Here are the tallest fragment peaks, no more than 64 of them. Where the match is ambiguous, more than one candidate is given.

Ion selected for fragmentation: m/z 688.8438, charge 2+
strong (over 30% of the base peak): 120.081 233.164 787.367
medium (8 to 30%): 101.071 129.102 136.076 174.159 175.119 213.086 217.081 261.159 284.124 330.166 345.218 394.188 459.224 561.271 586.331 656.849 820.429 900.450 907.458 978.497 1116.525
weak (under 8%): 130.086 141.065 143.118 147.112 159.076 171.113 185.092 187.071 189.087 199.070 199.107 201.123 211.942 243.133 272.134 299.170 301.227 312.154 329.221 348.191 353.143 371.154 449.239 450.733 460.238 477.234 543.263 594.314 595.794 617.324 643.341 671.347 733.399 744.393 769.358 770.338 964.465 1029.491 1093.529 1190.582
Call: FLSELPEGSQNR, probability 99%
Theoretical neutral mass: 1375.6732 Da
Bond coverage: 6 of 11
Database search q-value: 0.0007
Residues whose order the peaks leave open: F1-L2, P6-E7, G8-N11
Peak labels: 787.367 is y7, 120.081 is F immonium, 233.164 is a2, 1116.525 is y10, 261.159 is b2, 330.166 is internal LSE, 561.271 is y5, 900.450 is y8, 217.081 is internal SE, 175.119 is y1, 394.188 is y7²⁺, 101.071 is Q immonium, 459.224 is b4-H2O, 312.154 is internal LSE-H2O, 477.234 is b4, 348.191 is b3, 770.338 is y7-NH3, 1029.491 is y9, 201.123 is internal LS, 769.358 is y7-H2O, 371.154 is internal PEGS, 449.239 is a4, 450.733 is y8²⁺, 243.133 is internal EL, 189.087 is internal SE-CO, 199.070 is internal SE-H2O, 543.263 is y5-H2O, 272.134 is y2-NH3
Likely interfering peptide: GEPDASSFPSGGLR, 2+, precursor 688.83. Ions: 187.071 is b2, 284.124 is b3, 345.218 is y3, 586.331 is y6, 733.399 is y7, 820.429 is y8, 907.458 is y9, 978.497 is y10, 1093.529 is y11, 1190.582 is y12

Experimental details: The sample: organism: human gut metagenome; material: feces. The proteins were cleaved with trypsin. The instrument was Q Exactive HF.